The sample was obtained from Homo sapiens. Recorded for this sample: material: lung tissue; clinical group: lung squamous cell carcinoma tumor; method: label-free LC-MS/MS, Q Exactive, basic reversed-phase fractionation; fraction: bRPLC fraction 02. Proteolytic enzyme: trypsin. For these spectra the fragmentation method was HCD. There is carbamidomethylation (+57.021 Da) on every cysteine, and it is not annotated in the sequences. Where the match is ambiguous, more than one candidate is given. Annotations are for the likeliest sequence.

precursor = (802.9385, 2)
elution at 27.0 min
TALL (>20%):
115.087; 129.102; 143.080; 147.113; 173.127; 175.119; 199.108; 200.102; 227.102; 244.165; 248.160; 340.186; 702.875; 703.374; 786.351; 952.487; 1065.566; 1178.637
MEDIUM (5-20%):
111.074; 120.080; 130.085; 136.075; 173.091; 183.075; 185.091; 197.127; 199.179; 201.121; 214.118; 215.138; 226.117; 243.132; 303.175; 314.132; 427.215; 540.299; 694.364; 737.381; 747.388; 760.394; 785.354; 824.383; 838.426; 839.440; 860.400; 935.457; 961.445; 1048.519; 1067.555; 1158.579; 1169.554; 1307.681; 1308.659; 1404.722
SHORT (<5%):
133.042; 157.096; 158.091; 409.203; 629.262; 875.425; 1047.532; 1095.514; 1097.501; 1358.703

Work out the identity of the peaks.
y1 147.11, y2 248.16, y6 737.38, y7 838.43, y8 952.49, y9 1065.57, y10 1178.64, y11 1307.68, y12 1404.72, y12^2+ 702.88, b2 201.12, b4 427.22, b5 540.30, y1-18 129.10, y1-17 130.09, y8-17 935.46, y9-18 1047.53, y9-17 1048.52, y12-17^2+ 694.36, b4-18 409.20, a2 173.13, SPE internal 314.13, PEL internal 340.19, immonium F 120.08, y12^2+ isotope 703.37

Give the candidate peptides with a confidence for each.
LSPELLNTGRFETK, secure, 99%

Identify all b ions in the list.
b2, b4 and b5.

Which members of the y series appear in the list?
y1, y2, y6, y7, y8, y9, y10, y11 and y12.

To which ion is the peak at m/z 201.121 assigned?
At m/z 201.121: b2, corresponding to the first 2 residues (LS), charge 1+.